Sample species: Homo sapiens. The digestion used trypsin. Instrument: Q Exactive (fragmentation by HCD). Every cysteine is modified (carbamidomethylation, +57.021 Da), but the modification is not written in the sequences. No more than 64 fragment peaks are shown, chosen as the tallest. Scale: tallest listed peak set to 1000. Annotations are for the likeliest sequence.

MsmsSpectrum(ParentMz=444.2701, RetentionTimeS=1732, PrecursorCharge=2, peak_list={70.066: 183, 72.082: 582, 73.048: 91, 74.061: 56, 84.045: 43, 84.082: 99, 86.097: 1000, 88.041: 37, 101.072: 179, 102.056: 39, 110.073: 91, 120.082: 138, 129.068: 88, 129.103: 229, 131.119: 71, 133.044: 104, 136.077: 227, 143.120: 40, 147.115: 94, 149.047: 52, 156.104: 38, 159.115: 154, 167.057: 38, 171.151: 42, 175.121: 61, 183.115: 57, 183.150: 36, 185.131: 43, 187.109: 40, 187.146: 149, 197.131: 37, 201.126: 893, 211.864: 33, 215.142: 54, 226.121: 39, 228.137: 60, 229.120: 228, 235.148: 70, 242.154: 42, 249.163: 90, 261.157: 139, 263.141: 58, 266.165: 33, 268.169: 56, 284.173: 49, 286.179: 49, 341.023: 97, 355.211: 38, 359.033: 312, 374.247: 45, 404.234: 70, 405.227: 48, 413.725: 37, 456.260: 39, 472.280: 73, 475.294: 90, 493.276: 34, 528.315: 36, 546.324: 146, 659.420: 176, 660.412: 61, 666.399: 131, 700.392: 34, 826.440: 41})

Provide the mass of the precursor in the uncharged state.
Computed: 886.526 Da. Method: (m/z − 1.00728) × 2.

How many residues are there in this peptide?
Number of residues: 8.

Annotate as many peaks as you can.
147.115: y1 +K, 261.157: y2 +N, 374.247: y3 +I, 475.294: y4 +T, 546.324: y5 +A, 659.420: y6 +I, 229.120: b2 +DI, 129.103: y1-H2O, 528.315: y5-H2O, 88.041: a1, 201.126: a2, 268.169: internal IAT-H2O, 286.179: internal IAT, 74.061: T immonium, 84.082: K-NH3 immonium, 86.097: L/I immonium

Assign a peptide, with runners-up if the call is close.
{"DIIATINK": "99%"}